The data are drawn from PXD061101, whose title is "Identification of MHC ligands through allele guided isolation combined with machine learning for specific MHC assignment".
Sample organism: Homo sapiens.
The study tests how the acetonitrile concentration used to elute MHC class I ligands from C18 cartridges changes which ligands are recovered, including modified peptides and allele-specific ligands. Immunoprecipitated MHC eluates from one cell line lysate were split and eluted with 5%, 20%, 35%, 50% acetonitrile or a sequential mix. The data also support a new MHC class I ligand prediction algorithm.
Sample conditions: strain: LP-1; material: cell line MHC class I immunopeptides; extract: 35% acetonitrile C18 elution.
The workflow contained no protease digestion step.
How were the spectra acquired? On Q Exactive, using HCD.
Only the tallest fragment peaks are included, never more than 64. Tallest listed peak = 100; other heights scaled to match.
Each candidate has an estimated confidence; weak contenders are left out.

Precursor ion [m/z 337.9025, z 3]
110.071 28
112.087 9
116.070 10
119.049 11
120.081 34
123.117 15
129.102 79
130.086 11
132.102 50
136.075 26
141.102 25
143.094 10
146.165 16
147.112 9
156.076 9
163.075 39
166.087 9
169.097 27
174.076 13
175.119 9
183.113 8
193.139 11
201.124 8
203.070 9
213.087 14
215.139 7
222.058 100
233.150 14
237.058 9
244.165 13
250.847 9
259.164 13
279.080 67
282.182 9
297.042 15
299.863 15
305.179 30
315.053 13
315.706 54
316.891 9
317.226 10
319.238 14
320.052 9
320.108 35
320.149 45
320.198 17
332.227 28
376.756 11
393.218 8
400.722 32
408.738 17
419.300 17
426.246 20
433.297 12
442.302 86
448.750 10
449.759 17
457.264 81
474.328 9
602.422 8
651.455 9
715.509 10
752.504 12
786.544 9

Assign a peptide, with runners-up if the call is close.
1. KPALKKLTL, 0.99

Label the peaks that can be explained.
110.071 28 unknown
112.087 9 unknown
116.070 10 unknown
119.049 11 unknown
120.081 34 unknown
123.117 15 unknown
129.102 79 unknown
130.086 11 unknown
132.102 50 y1+
136.075 26 unknown
141.102 25 unknown
143.094 10 unknown
146.165 16 unknown
147.112 9 unknown
156.076 9 unknown
163.075 39 unknown
166.087 9 unknown
169.097 27 unknown
174.076 13 unknown
175.119 9 unknown
183.113 8 unknown
193.139 11 unknown
201.124 8 unknown
203.070 9 unknown
213.087 14 unknown
215.139 7 y2-H2O+
222.058 100 unknown
233.150 14 y2+
237.058 9 unknown
244.165 13 unknown
250.847 9 unknown
259.164 13 unknown
279.080 67 unknown
282.182 9 unknown
297.042 15 unknown
299.863 15 unknown
305.179 30 unknown
315.053 13 unknown
315.706 54 unknown
316.891 9 unknown
317.226 10 unknown
319.238 14 unknown
320.052 9 unknown
320.108 35 unknown
320.149 45 unknown
320.198 17 unknown
332.227 28 prec-NH3+++
376.756 11 unknown
393.218 8 unknown
400.722 32 unknown
408.738 17 unknown
419.300 17 unknown
426.246 20 unknown
433.297 12 y8-H2O++
442.302 86 y8++
448.750 10 unknown
449.759 17 unknown
457.264 81 unknown
474.328 9 y4+
602.422 8 y5+
651.455 9 unknown
715.509 10 y6+
752.504 12 unknown
786.544 9 y7+

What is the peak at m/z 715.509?
m/z 715.509: y6+, the last 6 residues (LKKLTL), charge 1+.